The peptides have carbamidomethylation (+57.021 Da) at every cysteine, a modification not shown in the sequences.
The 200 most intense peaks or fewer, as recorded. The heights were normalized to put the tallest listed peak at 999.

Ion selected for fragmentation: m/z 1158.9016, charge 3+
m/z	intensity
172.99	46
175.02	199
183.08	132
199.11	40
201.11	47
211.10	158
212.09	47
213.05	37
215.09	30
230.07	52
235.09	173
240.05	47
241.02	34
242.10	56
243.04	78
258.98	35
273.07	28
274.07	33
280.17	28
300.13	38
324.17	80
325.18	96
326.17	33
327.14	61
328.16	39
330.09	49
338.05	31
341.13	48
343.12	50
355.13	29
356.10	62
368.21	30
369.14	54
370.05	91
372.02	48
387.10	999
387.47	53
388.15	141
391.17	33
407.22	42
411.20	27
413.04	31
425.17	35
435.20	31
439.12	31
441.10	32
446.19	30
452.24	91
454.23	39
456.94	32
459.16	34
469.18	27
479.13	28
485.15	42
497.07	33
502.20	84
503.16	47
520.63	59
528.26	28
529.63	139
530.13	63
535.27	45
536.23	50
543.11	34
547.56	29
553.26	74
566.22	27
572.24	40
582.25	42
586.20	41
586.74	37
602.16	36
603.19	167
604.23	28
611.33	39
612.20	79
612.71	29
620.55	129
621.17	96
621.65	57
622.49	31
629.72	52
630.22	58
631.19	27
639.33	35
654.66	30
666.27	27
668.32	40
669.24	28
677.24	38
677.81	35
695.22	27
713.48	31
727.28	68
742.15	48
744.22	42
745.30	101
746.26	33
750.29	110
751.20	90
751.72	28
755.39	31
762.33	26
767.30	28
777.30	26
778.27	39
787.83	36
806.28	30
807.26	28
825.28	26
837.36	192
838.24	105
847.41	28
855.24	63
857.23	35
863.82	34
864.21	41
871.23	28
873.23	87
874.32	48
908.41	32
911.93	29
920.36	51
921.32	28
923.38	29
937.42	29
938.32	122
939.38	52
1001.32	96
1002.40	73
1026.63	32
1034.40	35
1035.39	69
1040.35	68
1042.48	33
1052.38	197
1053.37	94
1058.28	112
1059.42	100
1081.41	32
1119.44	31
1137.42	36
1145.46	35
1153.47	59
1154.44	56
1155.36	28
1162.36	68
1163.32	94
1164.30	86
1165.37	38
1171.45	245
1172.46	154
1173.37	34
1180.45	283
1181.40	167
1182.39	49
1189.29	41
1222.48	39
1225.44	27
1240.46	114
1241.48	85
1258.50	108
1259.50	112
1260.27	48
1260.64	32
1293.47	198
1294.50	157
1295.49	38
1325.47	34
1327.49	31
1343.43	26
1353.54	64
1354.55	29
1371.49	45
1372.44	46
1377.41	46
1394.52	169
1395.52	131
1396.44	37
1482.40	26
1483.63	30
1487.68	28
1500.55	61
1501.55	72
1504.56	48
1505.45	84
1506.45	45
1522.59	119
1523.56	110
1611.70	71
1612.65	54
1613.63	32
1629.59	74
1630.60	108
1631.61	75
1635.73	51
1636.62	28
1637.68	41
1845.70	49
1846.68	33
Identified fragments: y1 at 175.02, b2 at 235.09, y3-18 at 369.14, y3-17 at 370.05, y3 at 387.10, y4 at 502.20, b9(2+) at 529.63, y5 at 603.19, y5 M+1 at 604.23, b5-18 at 612.20, b5 at 630.22, b5 M+1 at 631.19, b6 at 745.30, b6 M+1 at 746.26, y6 at 750.29, y7 at 837.36, y7 M+1 at 838.24, b7 at 873.23, b7 M+1 at 874.32, y8 at 938.32, y8 M+1 at 939.38, b8 at 1001.32, b8 M+1 at 1002.40, y9-18 at 1034.40, y9 at 1052.38, y9 M+1 at 1053.37, b9 at 1058.28, y10-17 at 1163.32, y10-17 M+1 at 1164.30, b10 at 1171.45, b10 M+1 at 1172.46, y10 at 1180.45, y10 M+1 at 1181.40, b11-18 at 1240.46, b11 at 1258.50, y11 at 1293.47, y11 M+1 at 1294.50, b12 at 1371.49, b12 M+1 at 1372.44, y12 at 1394.52, y12 M+1 at 1395.52, b13-17 at 1483.63, b13 at 1500.55, y13 at 1522.59, y13 M+1 at 1523.56, b14 at 1629.59, y14 at 1635.73, y14 M+1 at 1636.62
First choice: HPTFFDQQGLSLEEPLIQTLQNTSFTDPDR
Confidence: 99%
Lower-ranked matches: -
PTMs: none; Monoisotopic mass: 3473.6739 Da; Intensity explained: 46%; Bonds covered: 24 of 29; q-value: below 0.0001; Organism: Trichodesmium erythraeum; Measured neutral mass: 3473.683 Da

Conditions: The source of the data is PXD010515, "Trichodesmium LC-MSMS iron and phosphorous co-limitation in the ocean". organism=Trichodesmium erythraeum IMS101. Sample details: strain: IMS101. The digestion used trypsin. Measurements were performed with Orbitrap Fusion as the instrument. Low-resolution MS/MS; allow 0.5 m/z on fragment masses.